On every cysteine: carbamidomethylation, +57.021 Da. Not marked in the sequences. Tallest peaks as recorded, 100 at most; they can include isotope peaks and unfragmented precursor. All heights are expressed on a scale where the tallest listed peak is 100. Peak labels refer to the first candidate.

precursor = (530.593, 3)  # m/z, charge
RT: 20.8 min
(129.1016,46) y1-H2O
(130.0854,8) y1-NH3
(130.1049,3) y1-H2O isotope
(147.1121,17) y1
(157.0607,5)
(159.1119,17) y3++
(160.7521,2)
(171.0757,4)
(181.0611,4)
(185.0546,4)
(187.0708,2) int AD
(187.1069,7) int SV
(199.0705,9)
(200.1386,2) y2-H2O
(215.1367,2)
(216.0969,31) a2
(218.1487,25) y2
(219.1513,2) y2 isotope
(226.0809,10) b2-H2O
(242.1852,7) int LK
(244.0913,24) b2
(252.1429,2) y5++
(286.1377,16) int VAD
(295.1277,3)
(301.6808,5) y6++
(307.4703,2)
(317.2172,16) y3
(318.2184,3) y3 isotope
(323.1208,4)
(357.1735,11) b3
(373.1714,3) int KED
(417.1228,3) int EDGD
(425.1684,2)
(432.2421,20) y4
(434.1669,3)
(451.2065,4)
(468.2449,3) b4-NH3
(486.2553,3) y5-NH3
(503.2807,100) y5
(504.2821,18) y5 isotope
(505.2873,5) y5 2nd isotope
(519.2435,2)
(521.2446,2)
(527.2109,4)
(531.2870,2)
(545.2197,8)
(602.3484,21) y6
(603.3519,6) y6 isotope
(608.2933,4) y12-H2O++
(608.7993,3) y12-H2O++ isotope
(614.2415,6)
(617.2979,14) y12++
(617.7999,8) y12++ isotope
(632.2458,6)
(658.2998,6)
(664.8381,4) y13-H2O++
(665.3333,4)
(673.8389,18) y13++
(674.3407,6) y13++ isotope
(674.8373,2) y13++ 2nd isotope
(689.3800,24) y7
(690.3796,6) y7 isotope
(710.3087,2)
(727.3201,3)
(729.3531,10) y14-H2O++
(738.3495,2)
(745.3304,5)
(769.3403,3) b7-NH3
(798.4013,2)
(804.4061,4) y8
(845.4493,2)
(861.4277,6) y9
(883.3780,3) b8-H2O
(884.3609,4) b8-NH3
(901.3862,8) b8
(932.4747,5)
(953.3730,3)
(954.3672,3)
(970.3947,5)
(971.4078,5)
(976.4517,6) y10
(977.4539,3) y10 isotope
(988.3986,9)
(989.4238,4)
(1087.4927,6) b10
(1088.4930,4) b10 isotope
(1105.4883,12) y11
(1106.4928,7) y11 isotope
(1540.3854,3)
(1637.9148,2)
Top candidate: NELKEDGDSVADVAK [confident, 99%]
Modified residues: none; Elemental formula: C65H108N18O28; Calculated monoisotopic mass: 1588.7580 Da; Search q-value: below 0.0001; From protein: FACT complex subunit SSRP1-A (hmg-4, P41848); Location: 572-586; Species: Caenorhabditis elegans; Measured neutral mass: 1588.757 Da

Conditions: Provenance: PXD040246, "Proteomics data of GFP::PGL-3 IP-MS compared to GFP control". Species: Caenorhabditis elegans. Sample details: material: embryos; treatment: heat stress (26 °C); extract: GFP-Trap immunoprecipitation. Cleaved with trypsin. Spectra were recorded on Orbitrap Exploris 480 using HCD fragmentation.